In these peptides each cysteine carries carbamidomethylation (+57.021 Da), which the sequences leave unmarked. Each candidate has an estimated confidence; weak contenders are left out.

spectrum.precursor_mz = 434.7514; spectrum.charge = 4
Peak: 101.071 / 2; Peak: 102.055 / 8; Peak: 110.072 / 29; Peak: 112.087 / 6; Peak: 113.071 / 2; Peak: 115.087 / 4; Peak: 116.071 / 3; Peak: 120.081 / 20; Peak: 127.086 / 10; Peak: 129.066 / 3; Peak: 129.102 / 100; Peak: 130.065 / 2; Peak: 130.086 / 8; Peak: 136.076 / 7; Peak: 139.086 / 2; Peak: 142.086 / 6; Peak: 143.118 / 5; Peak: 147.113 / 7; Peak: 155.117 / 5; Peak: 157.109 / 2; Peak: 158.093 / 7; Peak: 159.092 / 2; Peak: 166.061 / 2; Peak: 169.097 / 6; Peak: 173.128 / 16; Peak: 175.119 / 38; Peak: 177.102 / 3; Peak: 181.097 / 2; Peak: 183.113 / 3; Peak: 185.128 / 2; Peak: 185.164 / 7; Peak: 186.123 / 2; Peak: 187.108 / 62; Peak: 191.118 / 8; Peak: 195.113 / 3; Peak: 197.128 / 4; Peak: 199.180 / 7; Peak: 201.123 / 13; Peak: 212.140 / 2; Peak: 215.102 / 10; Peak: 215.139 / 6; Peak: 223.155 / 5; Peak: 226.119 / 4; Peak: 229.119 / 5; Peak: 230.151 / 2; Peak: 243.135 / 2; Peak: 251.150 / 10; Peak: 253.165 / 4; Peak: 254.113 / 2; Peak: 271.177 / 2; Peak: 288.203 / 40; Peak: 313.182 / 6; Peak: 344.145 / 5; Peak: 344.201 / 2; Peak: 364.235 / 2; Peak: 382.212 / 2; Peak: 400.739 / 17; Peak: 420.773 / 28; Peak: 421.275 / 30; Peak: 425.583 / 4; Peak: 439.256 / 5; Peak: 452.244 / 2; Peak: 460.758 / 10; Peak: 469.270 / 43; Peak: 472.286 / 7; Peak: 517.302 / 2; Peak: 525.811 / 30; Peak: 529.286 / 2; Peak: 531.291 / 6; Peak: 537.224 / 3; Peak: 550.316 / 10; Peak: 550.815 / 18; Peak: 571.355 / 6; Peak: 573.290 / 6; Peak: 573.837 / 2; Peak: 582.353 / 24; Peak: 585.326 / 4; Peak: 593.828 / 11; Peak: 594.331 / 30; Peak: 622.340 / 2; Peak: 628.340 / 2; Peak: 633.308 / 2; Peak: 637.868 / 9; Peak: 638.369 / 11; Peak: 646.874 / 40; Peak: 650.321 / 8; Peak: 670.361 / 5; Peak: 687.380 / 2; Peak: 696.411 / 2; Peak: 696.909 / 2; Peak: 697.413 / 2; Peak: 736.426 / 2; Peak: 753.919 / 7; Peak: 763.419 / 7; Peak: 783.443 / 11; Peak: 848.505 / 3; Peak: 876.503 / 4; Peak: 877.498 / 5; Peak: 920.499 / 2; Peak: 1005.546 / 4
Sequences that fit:
1) TKDVEILHLRNELR (0.99)
Mods: none
Calculated monoisotopic mass: 1734.9741 Da
Error: +1.4 ppm
Backbone bonds with an ion: 11 of 13
Source protein: Cytospin-A (SPECC1L, Q69YQ0)
Residues: 194-207
Protein's organism: Homo sapiens
Order not fixed by the main ion series: T1-K2, N11-E12
Marked peaks:
imm. E: 102.055
imm. H: 110.072
imm. R-NH3: 112.087
y1-H2O: 157.109
y1-NH3: 158.093
y1: 175.119
b2-H2O: 212.140
b2: 230.151
y2-NH3: 271.177
y2: 288.203
y7+++: 313.182
internal DVE: 344.145
y5++: 344.201
internal ILH: 364.235
y6++: 400.739
y7-NH3++: 460.758
y7++: 469.270
y8-NH3++: 517.302
y8++: 525.811
y4: 531.291
b5: 573.290
y9-NH3++: 573.837
y9++: 582.353
y10-H2O++: 637.868
y10-H2O++ 13C: 638.369
y10++: 646.874
y5-NH3: 670.361
y11++: 696.411
y11++ 13C: 696.909
y11++ 13C2: 697.413
y12++: 753.919
y6-NH3: 783.443
y7-NH3: 920.499

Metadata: Organism(s): Homo sapiens. Digest: trypsin. Note that fragmentation was by HCD.